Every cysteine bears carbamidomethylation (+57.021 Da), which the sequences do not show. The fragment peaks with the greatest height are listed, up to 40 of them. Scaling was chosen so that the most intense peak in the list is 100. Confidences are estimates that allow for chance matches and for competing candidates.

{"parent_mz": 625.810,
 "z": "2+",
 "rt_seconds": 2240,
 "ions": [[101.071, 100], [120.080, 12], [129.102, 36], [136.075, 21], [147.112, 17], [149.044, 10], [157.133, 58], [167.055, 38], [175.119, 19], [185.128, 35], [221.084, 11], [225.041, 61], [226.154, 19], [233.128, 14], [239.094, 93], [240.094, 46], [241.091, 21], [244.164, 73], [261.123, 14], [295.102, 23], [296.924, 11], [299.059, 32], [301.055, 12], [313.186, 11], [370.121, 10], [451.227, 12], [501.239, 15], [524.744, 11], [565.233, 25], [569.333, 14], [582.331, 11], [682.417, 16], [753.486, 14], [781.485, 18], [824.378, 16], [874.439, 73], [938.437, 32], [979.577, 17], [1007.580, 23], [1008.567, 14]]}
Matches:
- ALQPYLGGM[Oxidation]ER (90%)
Calculated monoisotopic mass: 1249.6125 Da; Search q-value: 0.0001; Protein: Serine--tRNA ligase (serS, A0A0K2GAW0); Position in protein: 414-424; Measured neutral mass: 1249.605 Da
Explained peaks:
101.071,imm(Q)
136.075,imm(Y)
157.133,a2
175.119,y1
185.128,b2
313.186,b3
501.239,y5-CH4SO
524.744,y9-H2O 2+
565.233,y5
874.439,y8-CH4SO
938.437,y8

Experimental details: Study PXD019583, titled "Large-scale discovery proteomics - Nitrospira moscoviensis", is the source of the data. The specimen is from Nitrospira moscoviensis. Sample details: run type: fraction series; strain: M-1; genome: NZ_CP011801.1; material: cells; medium: NOB mineral salts medium with nitrite; setting: membrane bioreactor, steady state; extract: soluble protein fraction, high pH reversed-phase fractionated; fraction: high pH fraction 4. Enzyme: trypsin. Measured on Q Exactive.